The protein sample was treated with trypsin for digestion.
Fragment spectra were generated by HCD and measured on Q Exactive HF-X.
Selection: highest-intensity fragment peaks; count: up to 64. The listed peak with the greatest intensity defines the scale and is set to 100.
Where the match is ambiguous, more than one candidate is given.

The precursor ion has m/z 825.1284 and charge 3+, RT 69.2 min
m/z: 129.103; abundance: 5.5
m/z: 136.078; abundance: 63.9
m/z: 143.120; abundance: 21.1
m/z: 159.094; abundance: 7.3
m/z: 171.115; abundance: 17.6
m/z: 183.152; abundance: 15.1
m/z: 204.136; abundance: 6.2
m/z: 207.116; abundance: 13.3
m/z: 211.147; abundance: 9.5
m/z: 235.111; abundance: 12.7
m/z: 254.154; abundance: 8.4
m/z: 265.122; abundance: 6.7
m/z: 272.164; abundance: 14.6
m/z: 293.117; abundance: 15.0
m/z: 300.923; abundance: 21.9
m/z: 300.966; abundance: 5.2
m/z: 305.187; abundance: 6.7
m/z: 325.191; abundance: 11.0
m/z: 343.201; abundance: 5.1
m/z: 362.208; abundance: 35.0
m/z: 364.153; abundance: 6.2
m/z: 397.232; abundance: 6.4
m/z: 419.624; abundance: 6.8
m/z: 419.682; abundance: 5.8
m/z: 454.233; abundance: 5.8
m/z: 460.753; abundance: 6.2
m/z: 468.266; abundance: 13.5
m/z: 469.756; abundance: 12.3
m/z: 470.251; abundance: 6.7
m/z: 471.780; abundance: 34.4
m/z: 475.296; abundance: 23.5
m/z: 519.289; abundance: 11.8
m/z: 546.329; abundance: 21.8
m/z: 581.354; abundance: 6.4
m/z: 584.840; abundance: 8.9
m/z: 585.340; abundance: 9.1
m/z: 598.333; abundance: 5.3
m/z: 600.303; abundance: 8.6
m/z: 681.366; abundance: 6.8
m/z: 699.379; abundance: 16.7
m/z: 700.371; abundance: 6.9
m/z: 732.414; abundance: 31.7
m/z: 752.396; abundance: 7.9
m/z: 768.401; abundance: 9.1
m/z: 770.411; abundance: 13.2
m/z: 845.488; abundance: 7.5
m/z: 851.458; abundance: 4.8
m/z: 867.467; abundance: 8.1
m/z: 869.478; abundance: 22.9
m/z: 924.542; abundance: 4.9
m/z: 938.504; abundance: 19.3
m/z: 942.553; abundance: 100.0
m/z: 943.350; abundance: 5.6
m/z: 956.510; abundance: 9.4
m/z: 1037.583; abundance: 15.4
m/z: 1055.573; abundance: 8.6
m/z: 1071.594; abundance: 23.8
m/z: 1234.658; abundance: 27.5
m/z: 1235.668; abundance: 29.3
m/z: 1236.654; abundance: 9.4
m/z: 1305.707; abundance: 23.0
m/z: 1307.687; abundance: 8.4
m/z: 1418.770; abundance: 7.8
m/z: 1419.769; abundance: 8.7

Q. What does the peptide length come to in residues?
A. It contains 24 residues.

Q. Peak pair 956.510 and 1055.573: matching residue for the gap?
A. They sit 99.063 apart, and that matches valine (V) (residue mass 99.068).

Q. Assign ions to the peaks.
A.
204.136  y2
305.187  y3
362.208  y4
475.296  y5
546.329  y6
732.414  y7
845.488  y8
942.553  y9
471.780  y9++
1071.594  y10
1234.658  y11
1305.707  y12
1418.770  y13
171.115  b2
272.164  b3
343.201  b4
600.303  b6
699.379  b7
770.411  b8
869.478  b9
956.510  b10
1055.573  b11
129.103  y1-H2O
924.542  y9-H2O
254.154  b3-H2O
325.191  b4-H2O
454.233  b5-H2O
681.366  b7-H2O
752.396  b8-H2O
851.458  b9-H2O
938.504  b10-H2O
1037.583  b11-H2O
143.120  a2
183.152  internal PI-CO
207.116  internal AY-CO
211.147  internal PI
235.111  internal AY
265.122  internal YE-CO
293.117  internal YE
364.153  internal AYE
468.266  internal PIWA
581.354  internal PIWAI
136.078  immonium Y
159.094  immonium W
1235.668  y11 isotope
1419.769  y13 isotope

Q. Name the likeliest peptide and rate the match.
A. GLTAEQVAVSVIAYEPIWAIGTGK
Probability: 99%

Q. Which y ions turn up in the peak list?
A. y2, y3, y4, y5, y6, y7, y8, y9, y10, y11, y12 and y13.